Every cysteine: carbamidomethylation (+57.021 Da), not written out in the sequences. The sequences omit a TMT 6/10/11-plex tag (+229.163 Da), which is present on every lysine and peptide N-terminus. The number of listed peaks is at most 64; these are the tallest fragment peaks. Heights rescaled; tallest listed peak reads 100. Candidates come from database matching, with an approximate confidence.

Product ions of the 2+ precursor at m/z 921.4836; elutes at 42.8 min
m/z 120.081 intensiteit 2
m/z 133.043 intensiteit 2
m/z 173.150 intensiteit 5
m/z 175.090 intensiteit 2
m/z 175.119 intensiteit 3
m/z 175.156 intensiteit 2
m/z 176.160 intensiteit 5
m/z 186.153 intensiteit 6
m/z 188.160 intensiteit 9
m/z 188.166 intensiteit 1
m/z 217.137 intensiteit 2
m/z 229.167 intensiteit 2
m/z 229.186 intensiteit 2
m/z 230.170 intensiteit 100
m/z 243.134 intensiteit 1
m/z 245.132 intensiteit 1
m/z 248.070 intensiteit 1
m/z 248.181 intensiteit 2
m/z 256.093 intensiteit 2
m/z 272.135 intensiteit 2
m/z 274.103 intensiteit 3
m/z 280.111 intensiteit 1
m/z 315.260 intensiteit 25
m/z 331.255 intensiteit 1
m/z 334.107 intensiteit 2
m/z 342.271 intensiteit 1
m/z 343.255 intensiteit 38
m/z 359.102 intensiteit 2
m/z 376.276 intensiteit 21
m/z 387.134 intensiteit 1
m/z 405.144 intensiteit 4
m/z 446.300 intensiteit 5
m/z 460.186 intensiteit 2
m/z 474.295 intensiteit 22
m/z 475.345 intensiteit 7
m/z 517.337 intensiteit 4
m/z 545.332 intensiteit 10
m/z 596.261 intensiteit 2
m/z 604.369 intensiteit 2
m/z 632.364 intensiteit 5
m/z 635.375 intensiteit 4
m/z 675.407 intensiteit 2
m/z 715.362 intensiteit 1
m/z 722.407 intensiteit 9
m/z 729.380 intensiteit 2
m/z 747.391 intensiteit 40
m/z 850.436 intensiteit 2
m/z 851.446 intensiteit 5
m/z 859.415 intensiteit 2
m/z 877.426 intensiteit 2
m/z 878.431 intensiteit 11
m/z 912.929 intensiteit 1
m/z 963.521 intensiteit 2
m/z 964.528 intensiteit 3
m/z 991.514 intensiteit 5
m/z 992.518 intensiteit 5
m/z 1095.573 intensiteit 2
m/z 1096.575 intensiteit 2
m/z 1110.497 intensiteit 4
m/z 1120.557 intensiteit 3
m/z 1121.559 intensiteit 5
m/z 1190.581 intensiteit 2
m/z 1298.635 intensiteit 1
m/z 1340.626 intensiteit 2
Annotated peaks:
376.276 y1
475.345 y2
635.375 y3
722.407 y4
851.446 y5
964.528 y6
1095.573 y7
343.255 b1
474.295 b2
545.332 b3
632.364 b4
747.391 b5
878.431 b6
991.514 b7
1120.557 b8
729.380 b5-H2O
315.260 a1
446.300 a2
517.337 a3
604.369 a4
850.436 a6
963.521 a7
217.137 MI-CO internal
243.134 IE internal
245.132 MI internal
248.070 SC internal
256.093 ASD-H2O internal
274.103 ASD internal
334.107 SDM internal
405.144 MASD internal
133.043 immonium C(cam)
230.170 tag ion
992.518 b7 isotope
Top candidate: LMASDMIESCVK 99%
Calculated mass: 1840.9503 Da
Bond coverage: 11 of 11
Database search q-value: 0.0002
Organism: Rattus norvegicus
Precursor neutral mass: 1840.953 Da
Order taken from the database: none

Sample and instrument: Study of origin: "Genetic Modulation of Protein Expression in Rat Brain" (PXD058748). The sample comes from Rattus norvegicus. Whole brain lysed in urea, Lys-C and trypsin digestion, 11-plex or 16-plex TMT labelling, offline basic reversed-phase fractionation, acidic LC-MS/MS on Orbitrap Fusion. Experimental condition: material: whole brain. Protease: trypsin. Note that the data were acquired on Orbitrap Fusion with HCD fragmentation.